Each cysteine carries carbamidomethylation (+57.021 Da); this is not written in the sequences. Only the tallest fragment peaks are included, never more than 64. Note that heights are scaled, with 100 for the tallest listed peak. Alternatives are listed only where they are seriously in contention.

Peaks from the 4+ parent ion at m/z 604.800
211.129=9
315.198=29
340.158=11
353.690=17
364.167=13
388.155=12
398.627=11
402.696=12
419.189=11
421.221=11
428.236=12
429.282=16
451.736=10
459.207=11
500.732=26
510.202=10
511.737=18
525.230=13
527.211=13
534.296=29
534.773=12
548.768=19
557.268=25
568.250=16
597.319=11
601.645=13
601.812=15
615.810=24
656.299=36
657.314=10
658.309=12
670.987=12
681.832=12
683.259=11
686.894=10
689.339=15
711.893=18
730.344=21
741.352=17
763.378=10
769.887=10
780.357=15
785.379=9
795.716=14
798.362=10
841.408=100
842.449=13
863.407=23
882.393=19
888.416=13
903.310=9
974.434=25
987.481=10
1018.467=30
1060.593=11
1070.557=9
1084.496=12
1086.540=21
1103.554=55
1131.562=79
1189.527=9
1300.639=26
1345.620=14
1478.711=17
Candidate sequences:
* TEALNHHNTLVCSVTNFYPAK, 0.80
Measured neutral mass: 2415.171 Da
Peak identities:
y(3) 315.20
b(9)+++ 340.16
b(8)++ 459.21
b(9)-H2O++ 500.73
b(10)-H2O++ 557.27
b(11)++ 615.81
b(13)-H2O++ 730.34
b(14)-NH3++ 780.36
b(7)-H2O 785.38
b(9) 1018.47
a(10) 1103.55
b(10) 1131.56

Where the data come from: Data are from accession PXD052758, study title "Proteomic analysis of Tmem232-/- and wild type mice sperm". The origin of the sample is Mus musculus. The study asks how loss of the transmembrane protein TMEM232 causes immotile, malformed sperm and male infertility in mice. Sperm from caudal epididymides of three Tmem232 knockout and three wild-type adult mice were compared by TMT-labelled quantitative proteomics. The proteins had been digested by trypsin. The spectra were recorded on timsTOF Pro. Multiply charged fragments may be listed at their singly charged m/z, since the data were charge-deconvoluted.